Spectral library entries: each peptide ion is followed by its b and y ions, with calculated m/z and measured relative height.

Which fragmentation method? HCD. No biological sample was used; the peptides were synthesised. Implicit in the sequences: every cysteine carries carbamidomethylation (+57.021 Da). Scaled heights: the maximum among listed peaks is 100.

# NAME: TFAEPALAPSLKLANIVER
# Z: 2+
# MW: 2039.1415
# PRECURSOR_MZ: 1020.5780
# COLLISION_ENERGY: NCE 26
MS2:
(175.119 3.3)[y1] (249.123 6.9)[b2] (320.160 11.7)[b3]
(449.203 13.7)[b4] (617.293 7.0)[b6] (620.375 2.4)[y11^2+]
(655.893 2.4)[y12^2+] (701.394 2.2)[y6] (730.377 12.7)[b7]
(796.480 100.0)[y15^2+] (801.414 26.8)[b8] (814.478 7.0)[y7]
(861.001 16.3)[y16^2+] (896.520 14.8)[y17^2+] (942.573 6.0)[y8]
(1142.689 2.4)[y10] (1239.742 77.6)[y11] (1310.779 30.1)[y12]
(1423.863 7.9)[y13] (1591.953 16.3)[y15]
$$$$

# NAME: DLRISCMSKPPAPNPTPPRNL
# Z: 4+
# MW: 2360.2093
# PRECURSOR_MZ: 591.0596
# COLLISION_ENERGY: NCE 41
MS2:
(132.102 13.5)[y1] (229.118 4.2)[b2] (298.679 16.4)[y5^2+]
(385.219 8.6)[b3] (402.246 4.1)[y3] (498.303 2.7)[b4]
(499.299 16.2)[y4] (585.336 3.9)[b5] (594.797 10.6)[b10^2+]
(596.352 100.0)[y5] (643.323 2.8)[b11^2+] (678.842 26.6)[b12^2+]
(697.399 7.5)[y6] (745.366 7.9)[b6] (784.390 16.0)[b14^2+]
(794.452 19.0)[y7] (876.407 5.9)[b7] (963.439 8.3)[b8]
(1091.534 12.6)[b9]
$$$$

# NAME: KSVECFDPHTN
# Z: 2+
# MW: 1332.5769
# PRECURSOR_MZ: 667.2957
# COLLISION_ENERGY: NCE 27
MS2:
(133.061 1.1)[y1] (216.134 2.0)[b2] (234.108 7.6)[y2]
(315.203 2.4)[b3] (371.167 4.8)[y3] (444.245 4.0)[b4]
(445.677 0.3)[y7^2+] (468.220 94.3)[y4] (550.745 13.2)[b9^2+]
(583.247 1.7)[y5] (601.269 15.2)[b10^2+] (604.276 1.9)[b5]
(730.315 1.8)[y6] (751.344 2.1)[b6] (866.371 100.0)[b7]
(890.346 3.5)[y7] (963.424 1.9)[b8] (1019.389 2.8)[y8]
(1100.483 4.7)[b9] (1118.457 2.3)[y9]
$$$$

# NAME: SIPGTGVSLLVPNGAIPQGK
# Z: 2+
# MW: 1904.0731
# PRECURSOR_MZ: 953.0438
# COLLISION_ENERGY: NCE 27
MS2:
(147.113 5.0)[y1] (201.123 4.4)[b2] (204.134 4.4)[y2]
(429.246 100.0)[y4] (612.335 13.5)[b7] (725.425 14.5)[y15^2+]
(812.451 8.1)[b9] (852.986 66.6)[y18^2+] (881.484 74.8)[y9]
(925.535 13.4)[b10] (980.552 28.7)[y10] (1024.604 19.6)[b11]
(1093.636 15.4)[y11] (1206.720 8.1)[y12] (1293.753 18.1)[y13]
(1449.842 6.3)[y15]
$$$$

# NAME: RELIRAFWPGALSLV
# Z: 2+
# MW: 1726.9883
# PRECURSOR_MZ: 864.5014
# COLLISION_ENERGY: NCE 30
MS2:
(231.170 25.7)[y2] (286.151 19.8)[b2] (536.806 19.4)[b8^2+]
(613.843 19.9)[b10^2+] (649.362 20.4)[b11^2+] (656.398 62.0)[y7]
(668.420 20.4)[b5] (705.904 26.0)[b12^2+] (749.420 99.5)[b13^2+]
(805.962 100.0)[b14^2+] (842.477 28.3)[y8] (1072.605 24.0)[b8]
(1571.894 25.6)[y14]
$$$$

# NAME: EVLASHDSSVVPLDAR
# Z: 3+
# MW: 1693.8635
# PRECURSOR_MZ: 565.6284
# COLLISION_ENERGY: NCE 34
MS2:
(175.119 12.0)[y1] (229.118 5.6)[b2] (246.156 70.3)[y2]
(286.164 28.4)[y5^2+] (335.698 0.7)[y6^2+] (342.202 1.2)[b3]
(361.183 11.2)[y3] (474.267 13.0)[y4] (500.271 0.4)[b5]
(571.320 100.0)[y5] (598.307 2.3)[y11^2+] (637.330 3.9)[b6]
(641.823 1.9)[y12^2+] (670.388 10.8)[y6] (677.341 1.5)[y13^2+]
(733.884 3.4)[y14^2+] (752.357 3.3)[b7] (769.457 2.7)[y7]
(839.389 2.8)[b8] (856.489 2.1)[y8] (926.421 8.7)[b9]
(943.521 4.5)[y9] (1025.490 5.1)[b10] (1058.548 5.4)[y10]
(1124.558 0.6)[b11]
$$$$

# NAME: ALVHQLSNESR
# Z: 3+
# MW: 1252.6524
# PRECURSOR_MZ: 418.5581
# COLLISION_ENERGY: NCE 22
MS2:
(175.119 2.1)[y1] (185.128 29.6)[b2] (253.122 2.3)[y4^2+]
(262.151 9.0)[y2] (275.161 1.5)[b5^2+] (284.197 0.7)[b3]
(296.638 2.4)[y5^2+] (331.703 2.3)[b6^2+] (353.180 0.5)[y6^2+]
(375.219 5.6)[b7^2+] (391.194 12.8)[y3] (417.209 0.5)[y7^2+]
(421.256 1.9)[b4] (432.240 1.3)[b8^2+] (485.739 23.6)[y8^2+]
(496.762 0.7)[b9^2+] (505.237 33.3)[y4] (535.273 100.0)[y9^2+]
(549.314 8.0)[b5] (591.815 20.8)[y10^2+] (592.269 21.2)[y5]
(662.398 6.6)[b6] (705.353 5.8)[y6] (749.430 2.8)[b7]
(833.411 14.9)[y7] (863.473 0.7)[b8] (970.470 0.4)[y8]
$$$$

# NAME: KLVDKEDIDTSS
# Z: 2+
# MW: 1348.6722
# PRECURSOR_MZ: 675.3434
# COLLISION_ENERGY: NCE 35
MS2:
(106.050 26.3)[y1] (193.082 100.0)[y2] (242.186 28.1)[b2]
(294.130 22.4)[y3] (341.255 48.5)[b3] (357.213 8.3)[b6^2+]
(409.157 7.5)[y4] (414.727 20.1)[b7^2+] (456.282 45.1)[b4]
(471.269 9.7)[b8^2+] (528.782 43.9)[b9^2+] (579.306 15.9)[b10^2+]
(584.377 25.6)[b5] (622.822 19.4)[b11^2+] (713.419 12.4)[b6]
(828.446 51.1)[b7] (894.405 11.8)[y8] (941.530 48.5)[b8]
(1009.432 16.9)[y9] (1056.557 45.9)[b9] (1108.500 41.3)[y10]
(1157.605 16.7)[b10] (1221.584 20.2)[y11]
$$$$